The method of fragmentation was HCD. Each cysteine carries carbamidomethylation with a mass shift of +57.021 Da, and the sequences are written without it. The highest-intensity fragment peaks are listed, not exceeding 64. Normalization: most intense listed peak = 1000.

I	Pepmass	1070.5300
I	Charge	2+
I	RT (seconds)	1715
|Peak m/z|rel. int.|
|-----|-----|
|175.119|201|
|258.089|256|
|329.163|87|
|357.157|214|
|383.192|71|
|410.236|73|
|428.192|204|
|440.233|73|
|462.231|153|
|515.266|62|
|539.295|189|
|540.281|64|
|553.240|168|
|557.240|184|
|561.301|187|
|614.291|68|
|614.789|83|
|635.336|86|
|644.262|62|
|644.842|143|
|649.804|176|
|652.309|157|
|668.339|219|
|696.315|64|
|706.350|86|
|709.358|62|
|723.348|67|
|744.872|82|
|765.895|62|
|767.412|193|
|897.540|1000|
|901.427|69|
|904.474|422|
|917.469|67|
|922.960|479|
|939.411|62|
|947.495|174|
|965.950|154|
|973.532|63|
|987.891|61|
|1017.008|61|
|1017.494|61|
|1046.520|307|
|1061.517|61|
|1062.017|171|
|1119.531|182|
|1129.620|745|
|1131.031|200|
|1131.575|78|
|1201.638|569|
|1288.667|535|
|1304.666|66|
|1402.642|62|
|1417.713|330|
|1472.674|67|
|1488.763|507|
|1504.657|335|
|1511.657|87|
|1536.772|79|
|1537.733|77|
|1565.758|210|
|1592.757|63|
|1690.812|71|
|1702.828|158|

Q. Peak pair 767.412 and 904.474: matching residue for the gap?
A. Gap 137.062: histidine (H), residue mass 137.059.

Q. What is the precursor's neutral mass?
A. Taking the proton mass 1.00728 off the m/z and then multiplying by 2 gives 2139.045 Da.

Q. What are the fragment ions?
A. 175.12 y(1); 258.09 internal PC; 357.16 internal PCV; 428.19 internal PCVA; 440.23 y(3); 539.30 y(4); 553.24 b(5); 557.24 internal PCVAE; 644.84 y(11)++; 652.31 b(6); 668.34 y(5); 709.36 y(12)++; 723.35 b(7); 744.87 y(13)++; 767.41 y(6); 904.47 y(7); 922.96 y(16)++; 939.41 b(9); 1061.52 precursor-H2O++; 1062.02 precursor-NH3++; 1119.53 b(11)-H2O; 1201.64 y(10); 1288.67 y(11); 1417.71 y(12); 1488.76 y(13)

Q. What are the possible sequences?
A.
#1 (-17.03)-QALPCVAESPTVHVEVHQR	99%

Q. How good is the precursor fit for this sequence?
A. Compared with the calculated m/z (1070.5338), the error amounts to -3.6 ppm.